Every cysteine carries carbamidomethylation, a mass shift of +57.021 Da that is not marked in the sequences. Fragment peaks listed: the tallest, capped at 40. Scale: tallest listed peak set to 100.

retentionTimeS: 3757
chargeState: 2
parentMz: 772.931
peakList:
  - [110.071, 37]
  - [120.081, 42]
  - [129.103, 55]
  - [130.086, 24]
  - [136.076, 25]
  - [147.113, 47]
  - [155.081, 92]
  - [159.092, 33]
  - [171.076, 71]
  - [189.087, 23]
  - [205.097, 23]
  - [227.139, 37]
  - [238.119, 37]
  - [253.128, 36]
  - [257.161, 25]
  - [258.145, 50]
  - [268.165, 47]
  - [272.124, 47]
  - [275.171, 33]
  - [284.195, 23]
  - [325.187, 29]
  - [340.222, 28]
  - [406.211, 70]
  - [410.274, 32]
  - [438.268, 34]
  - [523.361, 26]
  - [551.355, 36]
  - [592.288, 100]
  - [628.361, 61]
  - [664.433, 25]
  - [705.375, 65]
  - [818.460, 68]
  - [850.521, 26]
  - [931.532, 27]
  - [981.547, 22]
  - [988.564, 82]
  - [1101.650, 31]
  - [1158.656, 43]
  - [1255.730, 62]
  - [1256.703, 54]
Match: TSTPGLGLLLWMQK, probability 0.99
Calculated monoisotopic mass: 1543.8432 Da
Share of listed intensity explained: 74%
Bond coverage: 12 of 13
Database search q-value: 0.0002
Neutral mass: 1543.847 Da
Assignments: y4 592.288 | int PG 155.081 | y8 988.564 | b2-18 171.076 | y3 406.211 | y6 818.460 | y5 705.375 | y11 1255.730 | y11^2+ 628.361 | y1-18 129.103 | y2-17 258.145 | y1 147.113 | b3-18 272.124 | int PGL 268.165 | y10 1158.656 | int PGLGLL 551.355 | int PGLGL 438.268 | imm W 159.092 | y2 275.171 | y9 1101.650 | int PGLG 325.187 | y7 931.532 | y2-18 257.161 | y1-17 130.086 | b2 189.087 | int LGL 284.195

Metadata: Proteolysis: trypsin. Acquisition: HCD on Q Exactive.